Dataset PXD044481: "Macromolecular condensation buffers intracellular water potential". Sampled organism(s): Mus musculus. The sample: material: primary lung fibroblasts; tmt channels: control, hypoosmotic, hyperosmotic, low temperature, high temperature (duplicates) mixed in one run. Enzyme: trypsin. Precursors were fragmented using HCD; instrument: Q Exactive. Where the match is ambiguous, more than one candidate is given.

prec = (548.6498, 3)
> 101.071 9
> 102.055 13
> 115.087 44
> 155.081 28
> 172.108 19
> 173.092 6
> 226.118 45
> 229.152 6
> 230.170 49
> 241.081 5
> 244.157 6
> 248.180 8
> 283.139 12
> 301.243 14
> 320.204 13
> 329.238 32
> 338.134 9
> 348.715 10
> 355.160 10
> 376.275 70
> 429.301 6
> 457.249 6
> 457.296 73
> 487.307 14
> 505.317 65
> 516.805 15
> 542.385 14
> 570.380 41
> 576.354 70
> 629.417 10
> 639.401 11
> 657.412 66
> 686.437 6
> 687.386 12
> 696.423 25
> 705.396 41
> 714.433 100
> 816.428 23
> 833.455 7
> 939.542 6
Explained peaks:
ion	m/z
y(1)	376.275
y(2)	505.317
y(3)	576.354
y(4)	705.396
y(5)	833.455
b(1)	329.238
b(2)	457.296
b(3)	570.380
b(4)	657.412
b(5)	714.433
b(7)	939.542
y(2)-H2O	487.307
y(2)-H2O++	244.157
y(4)-H2O	687.386
y(5)-NH3	816.428
b(4)-H2O	639.401
b(5)-H2O	696.423
a(1)	301.243
a(2)	429.301
a(3)	542.385
a(4)	629.417
a(5)	686.437
GP internal	155.081
PQ internal	226.118
GPQ internal	283.139
PQE internal	355.160
Q immonium	101.071
E immonium	102.055
whole tag	230.170
Plausible peptides: {"[TMT6plex]-VQLSGPQEAEK[TMT6plex]": "99%"}
PTMs: a TMT 6/10/11-plex tag on the N-terminus and a TMT 6/10/11-plex tag on K11
Formula: C66[13C]8H124N16[15N]2O23
Backbone bonds with an ion: 10 of 10
Protein's organism: Mus musculus
Measured neutral mass: 1642.928 Da
Residues the ladder does not order: none